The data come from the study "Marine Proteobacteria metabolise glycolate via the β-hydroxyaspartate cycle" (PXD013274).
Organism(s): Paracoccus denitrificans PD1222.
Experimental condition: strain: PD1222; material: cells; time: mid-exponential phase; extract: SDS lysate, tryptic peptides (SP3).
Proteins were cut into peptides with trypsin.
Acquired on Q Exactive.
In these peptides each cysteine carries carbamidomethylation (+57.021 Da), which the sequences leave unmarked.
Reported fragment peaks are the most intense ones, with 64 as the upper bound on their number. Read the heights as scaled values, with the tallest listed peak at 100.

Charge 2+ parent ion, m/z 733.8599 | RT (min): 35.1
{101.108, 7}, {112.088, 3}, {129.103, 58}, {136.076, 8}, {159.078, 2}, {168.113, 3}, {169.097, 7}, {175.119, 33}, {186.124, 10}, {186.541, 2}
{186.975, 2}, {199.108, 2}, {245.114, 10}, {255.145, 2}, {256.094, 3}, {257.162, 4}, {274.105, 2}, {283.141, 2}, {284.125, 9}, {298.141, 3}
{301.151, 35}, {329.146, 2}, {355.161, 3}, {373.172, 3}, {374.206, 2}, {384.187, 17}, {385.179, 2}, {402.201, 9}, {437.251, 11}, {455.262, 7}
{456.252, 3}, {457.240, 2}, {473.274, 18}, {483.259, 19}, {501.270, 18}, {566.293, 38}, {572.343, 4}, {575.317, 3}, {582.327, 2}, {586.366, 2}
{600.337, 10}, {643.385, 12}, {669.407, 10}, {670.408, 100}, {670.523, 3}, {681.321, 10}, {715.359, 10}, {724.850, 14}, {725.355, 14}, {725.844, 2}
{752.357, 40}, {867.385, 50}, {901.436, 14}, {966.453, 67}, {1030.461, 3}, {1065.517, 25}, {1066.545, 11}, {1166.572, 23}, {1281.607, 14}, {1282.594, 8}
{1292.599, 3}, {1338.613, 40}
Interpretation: KGDTVVDADEYVR (confidence 0.99)
Mods: none
Formula: C62H99N17O24
Theoretical neutral mass: 1465.7049 Da
Precursor error: +0.2 ppm
Matched intensity: 70%
Cleavages seen: 11 of 12
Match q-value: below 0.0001
Species: Paracoccus denitrificans
Residues the ladder does not order: Y11-V12
Peak annotations:
{101.108, 7} a1, {112.088, 3} immonium R-NH3, {129.103, 58} ?, {136.076, 8} immonium Y, {159.078, 2} ?, {168.113, 3} b2-H2O, {169.097, 7} b2-NH3, {175.119, 33} y1, {186.124, 10} b2, {186.541, 2} ?
{186.975, 2} ?, {199.108, 2} ?, {245.114, 10} ?, {255.145, 2} ?, {256.094, 3} internal GDT-H2O, {257.162, 4} y2-NH3, {274.105, 2} internal GDT, {283.141, 2} b3-H2O, {284.125, 9} b3-NH3, {298.141, 3} ?
{301.151, 35} b3, {329.146, 2} ?, {355.161, 3} ?, {373.172, 3} internal GDTV, {374.206, 2} a4, {384.187, 17} b4-H2O, {385.179, 2} ?, {402.201, 9} b4, {437.251, 11} y3, {455.262, 7} ?
{456.252, 3} ?, {457.240, 2} ?, {473.274, 18} a5, {483.259, 19} b5-H2O, {501.270, 18} b5, {566.293, 38} y4, {572.343, 4} a6, {575.317, 3} ?, {582.327, 2} b6-H2O, {586.366, 2} ?
{600.337, 10} b6, {643.385, 12} ?, {669.407, 10} ?, {670.408, 100} ?, {670.523, 3} ?, {681.321, 10} y5, {715.359, 10} b7, {724.850, 14} precursor-H2O²⁺, {725.355, 14} precursor-NH3²⁺, {725.844, 2} ?
{752.357, 40} y6, {867.385, 50} y7, {901.436, 14} b9, {966.453, 67} y8, {1030.461, 3} b10, {1065.517, 25} y9, {1066.545, 11} ?, {1166.572, 23} y10, {1281.607, 14} y11, {1282.594, 8} ?
{1292.599, 3} b12, {1338.613, 40} y12